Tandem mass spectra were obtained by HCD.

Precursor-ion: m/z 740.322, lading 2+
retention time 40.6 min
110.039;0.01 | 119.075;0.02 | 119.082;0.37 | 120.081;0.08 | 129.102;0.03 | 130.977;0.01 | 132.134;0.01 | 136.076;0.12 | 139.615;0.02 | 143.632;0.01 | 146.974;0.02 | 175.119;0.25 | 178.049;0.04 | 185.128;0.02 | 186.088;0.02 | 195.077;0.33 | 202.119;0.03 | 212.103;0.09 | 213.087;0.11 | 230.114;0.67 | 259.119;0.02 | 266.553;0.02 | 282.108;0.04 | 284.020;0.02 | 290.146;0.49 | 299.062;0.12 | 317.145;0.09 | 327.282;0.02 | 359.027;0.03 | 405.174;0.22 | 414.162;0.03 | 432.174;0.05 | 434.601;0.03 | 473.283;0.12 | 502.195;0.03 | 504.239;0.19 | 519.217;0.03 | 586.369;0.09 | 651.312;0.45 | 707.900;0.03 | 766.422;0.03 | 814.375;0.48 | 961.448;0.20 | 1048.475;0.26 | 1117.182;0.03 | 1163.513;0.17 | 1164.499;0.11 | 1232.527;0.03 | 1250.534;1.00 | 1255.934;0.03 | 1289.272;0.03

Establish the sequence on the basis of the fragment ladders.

Charge 2+ and m/z 740.322 put the neutral mass of the precursor at 1478.629 Da.

y ladder, starting at 19.018 for water plus a proton, read from the C-terminus:
y1 175.119: +156.101 = R
y2 290.146: +115.027 = D
y3 405.174: +115.028 = D
y4 504.239: +99.065 = V
y5 651.312: +147.073 = F
y6 814.375: +163.063 = Y
y7 961.448: +147.073 = F
y8 1048.475: +87.027 = S
y9 1163.513: +115.038 = D
y10 1250.534: +87.021 = S
The gap from the last y ion to the whole peptide (MH+) is 229.10, which corresponds to a mass that would fit Q + T

Here is the b series, read from the N-terminus and starting from a proton (1.007):
b2 230.114: +229.107 = a mass that would fit Q + T
b3 317.145: +87.031 = S
b4 432.174: +115.029 = D

Combined: (229.107 Da)SDSFYFVDDR. These steps give only the mass of each gap.

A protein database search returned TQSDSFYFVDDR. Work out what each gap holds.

229.107 = TQ (calculated 229.106)
The peptide's calculated mass is 1478.631 Da.

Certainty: very high
Peak assignments: 175.119 is y1 | 290.146 is y2 | 405.174 is y3 | 504.239 is y4 | 651.312 is y5 | 814.375 is y6 | 961.448 is y7 | 1048.475 is y8 | 1163.513 is y9 | 1250.534 is y10 | 230.114 is b2 | 317.145 is b3 | 432.174 is b4 | 1232.527 is y10-H2O | 212.103 is b2-H2O | 213.087 is b2-NH3 | 414.162 is b4-H2O | 202.119 is a2 | 120.081 is imm F | 136.076 is imm Y